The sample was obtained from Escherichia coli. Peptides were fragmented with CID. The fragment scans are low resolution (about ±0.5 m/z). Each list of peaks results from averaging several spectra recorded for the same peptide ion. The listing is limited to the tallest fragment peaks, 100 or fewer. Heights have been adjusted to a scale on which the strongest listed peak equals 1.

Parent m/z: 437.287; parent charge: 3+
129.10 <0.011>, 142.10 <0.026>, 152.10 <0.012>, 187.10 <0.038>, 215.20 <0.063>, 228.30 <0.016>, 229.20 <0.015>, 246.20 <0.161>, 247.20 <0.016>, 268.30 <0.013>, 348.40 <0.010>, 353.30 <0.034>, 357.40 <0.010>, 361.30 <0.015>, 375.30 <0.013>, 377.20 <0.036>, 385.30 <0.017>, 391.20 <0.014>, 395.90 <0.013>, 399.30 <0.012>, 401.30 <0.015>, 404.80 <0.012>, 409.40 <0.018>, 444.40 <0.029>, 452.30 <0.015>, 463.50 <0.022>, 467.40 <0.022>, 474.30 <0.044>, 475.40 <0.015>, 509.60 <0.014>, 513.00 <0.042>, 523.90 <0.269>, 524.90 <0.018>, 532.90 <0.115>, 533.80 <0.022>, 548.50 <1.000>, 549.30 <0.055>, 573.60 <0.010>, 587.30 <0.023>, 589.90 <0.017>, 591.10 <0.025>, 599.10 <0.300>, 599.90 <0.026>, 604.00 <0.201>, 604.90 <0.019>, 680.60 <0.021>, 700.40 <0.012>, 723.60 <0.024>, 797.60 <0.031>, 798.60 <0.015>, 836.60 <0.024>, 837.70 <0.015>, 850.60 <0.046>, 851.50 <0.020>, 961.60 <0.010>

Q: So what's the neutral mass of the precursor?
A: Multiplying (m/z − 1.00728) by 3 gives a neutral mass of 1308.839 Da.

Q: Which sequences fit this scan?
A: {"LTAVKPIIIDVK": "99%"}

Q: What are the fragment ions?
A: 548.50 = y10++, 599.10 = y11++, 523.90 = b10-H2O++, 246.20 = y2, 532.90 = b10++, 215.20 = b2, 474.30 = y4, 513.00 = y9++, 187.10 = a2, 353.30 = b7-H2O++, 797.60 = y7, 836.60 = b8, 723.60 = b7, 587.30 = y5, 463.50 = y8++, 475.40 = y4 isotope, 837.70 = b8 isotope, 798.60 = y7 isotope

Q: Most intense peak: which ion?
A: m/z 548.50 is y10++: the last 10 residues (AVKPIIIDVK), charge 2+.